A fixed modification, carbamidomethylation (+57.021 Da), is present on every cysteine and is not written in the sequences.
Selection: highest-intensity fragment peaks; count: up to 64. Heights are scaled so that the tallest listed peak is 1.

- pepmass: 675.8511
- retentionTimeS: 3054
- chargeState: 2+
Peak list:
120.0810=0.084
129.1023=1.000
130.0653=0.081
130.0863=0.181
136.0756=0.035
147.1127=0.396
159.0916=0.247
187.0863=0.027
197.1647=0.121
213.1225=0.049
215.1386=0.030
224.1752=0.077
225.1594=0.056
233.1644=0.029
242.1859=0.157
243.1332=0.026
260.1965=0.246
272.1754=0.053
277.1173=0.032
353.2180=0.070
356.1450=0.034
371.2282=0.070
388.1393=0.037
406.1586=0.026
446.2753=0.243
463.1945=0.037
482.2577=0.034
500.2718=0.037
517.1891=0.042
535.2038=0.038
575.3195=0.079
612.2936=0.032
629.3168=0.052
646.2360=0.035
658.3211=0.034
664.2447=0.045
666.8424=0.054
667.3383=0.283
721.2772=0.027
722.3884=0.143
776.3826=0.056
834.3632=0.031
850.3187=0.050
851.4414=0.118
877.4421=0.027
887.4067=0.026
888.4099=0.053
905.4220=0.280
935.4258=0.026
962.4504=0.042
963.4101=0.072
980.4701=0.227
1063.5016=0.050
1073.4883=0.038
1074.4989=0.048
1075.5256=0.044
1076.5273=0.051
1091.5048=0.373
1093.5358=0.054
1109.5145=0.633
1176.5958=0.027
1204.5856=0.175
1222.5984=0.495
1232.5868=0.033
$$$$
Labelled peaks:
imm F 120.08
y1-H2O 129.10
y1-NH3 130.09
y1 147.11
imm W 159.09
int. LE-CO 215.14
b2-H2O 224.18
b2-NH3 225.16
b2 242.19
int. LE 243.13
y2 260.20
int. EF 277.12
b3-H2O 353.22
b3 371.23
int. EEF 406.16
y3 446.28
int. FEW 463.19
b4-H2O 482.26
b4 500.27
int. EEEF 535.20
y4 575.32
b5-NH3 612.29
b5 629.32
p-H2O++ 666.84
p-NH3++ 667.34
y5 722.39
b6 776.38
b7-H2O 887.41
b7 905.42
y7 980.47
a8 1063.50
b8-H2O 1073.49
b8-H2O M+1 1074.50
b8 1091.50
y8 1109.51
a9 1176.60
b9 1204.59
y9 1222.60
Call: KLEEEFEWLK
How sure: almost certain
Could also be: none
Mass error: +0.7 ppm | Explained intensity: 83% | Cleavages seen: 9 of 9 | Protein: Inositol hexakisphosphate kinase 2 (IP6K2, Q9UHH9) | Location: 145-154 | Stretches of unproven order: none

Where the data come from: Species of origin: Homo sapiens. Fragmentation used: HCD.